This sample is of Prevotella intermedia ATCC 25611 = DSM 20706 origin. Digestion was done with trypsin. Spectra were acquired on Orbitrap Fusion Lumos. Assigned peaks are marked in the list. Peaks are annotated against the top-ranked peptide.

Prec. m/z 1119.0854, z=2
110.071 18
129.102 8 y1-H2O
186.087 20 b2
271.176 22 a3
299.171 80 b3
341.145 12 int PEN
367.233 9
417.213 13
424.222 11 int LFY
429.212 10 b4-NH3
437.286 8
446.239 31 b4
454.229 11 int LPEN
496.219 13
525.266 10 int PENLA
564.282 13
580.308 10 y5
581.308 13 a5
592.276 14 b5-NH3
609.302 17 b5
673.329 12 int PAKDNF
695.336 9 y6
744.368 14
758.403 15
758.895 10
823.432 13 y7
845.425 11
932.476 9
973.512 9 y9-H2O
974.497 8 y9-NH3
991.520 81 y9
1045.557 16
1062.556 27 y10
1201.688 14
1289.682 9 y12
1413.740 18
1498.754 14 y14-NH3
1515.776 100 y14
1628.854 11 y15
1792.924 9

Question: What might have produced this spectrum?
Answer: NALFYLPENLAPAKDNFATK (prob. 99%)

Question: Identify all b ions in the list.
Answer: b2, b3, b4 and b5.

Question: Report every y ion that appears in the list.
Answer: y5, y6, y7, y9, y10, y12, y14 and y15.